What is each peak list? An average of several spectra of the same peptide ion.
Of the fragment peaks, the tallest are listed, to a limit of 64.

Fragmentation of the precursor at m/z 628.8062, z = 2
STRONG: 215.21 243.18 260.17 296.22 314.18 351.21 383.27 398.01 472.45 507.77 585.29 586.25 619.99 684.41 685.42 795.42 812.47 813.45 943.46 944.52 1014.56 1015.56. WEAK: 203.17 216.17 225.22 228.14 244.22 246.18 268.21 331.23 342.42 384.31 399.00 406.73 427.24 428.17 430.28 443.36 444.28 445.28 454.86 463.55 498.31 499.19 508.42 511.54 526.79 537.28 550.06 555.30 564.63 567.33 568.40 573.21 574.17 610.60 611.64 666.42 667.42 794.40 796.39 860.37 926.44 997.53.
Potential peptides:
1. ELAMQVSDHAR (prob. 0.99)
Theoretical neutral mass: 1255.5979 Da | Bonds covered: 8 of 10 | Stretches of unproven order: E1-L2, A10-R11
Fragment assignments:
mz,ion
246.18,y2
383.27,y3
498.31,y4
585.29,y5
684.41,y6
812.47,y7
406.73,y7 2+
943.46,y8
472.45,y8 2+
1014.56,y9
507.77,y9 2+
243.18,b2
314.18,b3
445.28,b4
573.21,b5
228.14,y2-H2O
567.33,y5-H2O
666.42,y6-H2O
794.40,y7-H2O
795.42,y7-NH3
926.44,y8-NH3
997.53,y9-NH3
225.22,b2-H2O
296.22,b3-H2O
427.24,b4-H2O
555.30,b5-H2O
215.21,a2
619.99,precursor-H2O 2+
384.31,y3 isotope
586.25,y5 isotope
685.42,y6 isotope
796.39,y7-NH3 isotope
813.45,y7 isotope
944.52,y8 isotope
1015.56,y9 isotope

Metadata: The origin of the sample is Escherichia coli. Dissociation method: HCD. Low-resolution MS/MS; allow 0.5 m/z on fragment masses.